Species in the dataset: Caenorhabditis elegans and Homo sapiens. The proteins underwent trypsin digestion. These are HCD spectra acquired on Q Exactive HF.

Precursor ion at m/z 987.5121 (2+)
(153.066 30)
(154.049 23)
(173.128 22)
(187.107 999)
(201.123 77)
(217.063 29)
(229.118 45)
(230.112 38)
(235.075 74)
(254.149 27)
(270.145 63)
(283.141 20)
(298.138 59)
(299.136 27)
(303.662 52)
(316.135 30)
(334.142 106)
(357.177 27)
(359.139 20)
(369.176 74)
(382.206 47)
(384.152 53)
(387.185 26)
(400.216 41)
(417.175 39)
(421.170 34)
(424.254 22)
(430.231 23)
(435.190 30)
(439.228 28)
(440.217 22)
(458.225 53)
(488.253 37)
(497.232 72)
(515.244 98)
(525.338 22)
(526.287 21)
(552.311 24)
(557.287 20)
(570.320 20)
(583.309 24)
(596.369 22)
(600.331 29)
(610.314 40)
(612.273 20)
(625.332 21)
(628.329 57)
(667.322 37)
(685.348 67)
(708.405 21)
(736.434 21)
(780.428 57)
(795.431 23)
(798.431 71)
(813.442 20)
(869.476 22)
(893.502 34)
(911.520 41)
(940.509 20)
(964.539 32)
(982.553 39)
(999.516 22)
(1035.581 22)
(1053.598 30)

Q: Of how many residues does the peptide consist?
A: Peptide length = 21 residues.

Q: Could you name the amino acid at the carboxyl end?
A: The residue is alanine (A).

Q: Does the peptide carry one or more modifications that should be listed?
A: Yes; oxidation on M19.

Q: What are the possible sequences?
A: DLSAAGIGLLAAATQSLSM[+15.9949]PA (99%)

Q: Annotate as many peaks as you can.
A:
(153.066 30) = ?
(154.049 23) = ?
(173.128 22) = ?
(187.107 999) = y2
(201.123 77) = a2
(217.063 29) = int SM[+15.9949]-H2O
(229.118 45) = b2
(230.112 38) = int TQ
(235.075 74) = int SM[+15.9949]
(254.149 27) = ?
(270.145 63) = y3-CH4SO
(283.141 20) = ?
(298.138 59) = b3-H2O
(299.136 27) = ?
(303.662 52) = ?
(316.135 30) = ?
(334.142 106) = y3
(357.177 27) = y4-CH4SO
(359.139 20) = ?
(369.176 74) = b4-H2O
(382.206 47) = ?
(384.152 53) = ?
(387.185 26) = b4
(400.216 41) = ?
(417.175 39) = ?
(421.170 34) = y4
(424.254 22) = ?
(430.231 23) = a5
(435.190 30) = int SLSM[+15.9949]
(439.228 28) = ?
(440.217 22) = b5-H2O
(458.225 53) = b5
(488.253 37) = ?
(497.232 72) = b6-H2O
(515.244 98) = b6
(525.338 22) = ?
(526.287 21) = ?
(552.311 24) = ?
(557.287 20) = ?
(570.320 20) = ?
(583.309 24) = ?
(596.369 22) = ?
(600.331 29) = a7
(610.314 40) = b7-H2O
(612.273 20) = ?
(625.332 21) = ?
(628.329 57) = b7
(667.322 37) = ?
(685.348 67) = b8
(708.405 21) = ?
(736.434 21) = ?
(780.428 57) = b9-H2O
(795.431 23) = ?
(798.431 71) = b9
(813.442 20) = ?
(869.476 22) = ?
(893.502 34) = b10-H2O
(911.520 41) = b10
(940.509 20) = ?
(964.539 32) = b11-H2O
(982.553 39) = b11
(999.516 22) = ?
(1035.581 22) = b12-H2O
(1053.598 30) = b12

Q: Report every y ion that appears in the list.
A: y2, y3 and y4.

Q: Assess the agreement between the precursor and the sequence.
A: The theoretical value, m/z 987.5142, yields a relative error of -2.2 ppm.